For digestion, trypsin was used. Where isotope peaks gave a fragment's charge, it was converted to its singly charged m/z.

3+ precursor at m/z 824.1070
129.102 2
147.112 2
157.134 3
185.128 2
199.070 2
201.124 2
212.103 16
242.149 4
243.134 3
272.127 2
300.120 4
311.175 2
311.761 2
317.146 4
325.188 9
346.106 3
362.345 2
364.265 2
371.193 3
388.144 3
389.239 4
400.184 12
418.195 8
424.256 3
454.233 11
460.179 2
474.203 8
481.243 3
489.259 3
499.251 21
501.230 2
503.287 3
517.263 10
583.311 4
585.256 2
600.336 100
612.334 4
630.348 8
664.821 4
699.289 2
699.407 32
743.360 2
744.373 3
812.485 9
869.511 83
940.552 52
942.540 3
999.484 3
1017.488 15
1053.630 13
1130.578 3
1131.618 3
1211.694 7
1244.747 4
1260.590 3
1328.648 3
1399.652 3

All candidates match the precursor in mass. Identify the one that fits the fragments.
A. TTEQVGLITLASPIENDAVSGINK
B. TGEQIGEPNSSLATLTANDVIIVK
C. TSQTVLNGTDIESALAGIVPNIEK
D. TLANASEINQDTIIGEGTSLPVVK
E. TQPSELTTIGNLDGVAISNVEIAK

TSQTVLNGTDIESALAGIVPNIEK, labeled C.

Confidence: very high
Assignments: 129.102: y1-H2O; 147.112: y1; 157.134: internal-AL-CO; 185.128: internal-AL; 201.124: internal-TV; 212.103: internal-PN; 242.149: internal-LAG; 243.134: internal-IE; 300.120: b3-NH3; 317.146: b3; 325.188: internal-PNI; 388.144: internal-NGTD; 389.239: y3; 400.184: b4-H2O; 418.195: b4; 424.256: internal-IVPN; 454.233: internal-PNIE; 499.251: b5-H2O; 503.287: y4; 517.263: b5; 583.311: y5-NH3; 600.336: y5; 612.334: b6-H2O; 630.348: b6; 699.407: y6; 812.485: y7; 869.511: y8; 940.552: y9; 999.484: b10-H2O; 1017.488: b10; 1053.630: y10; 1130.578: b11; 1211.694: y12; 1328.648: b13-H2O; 1399.652: b14-H2O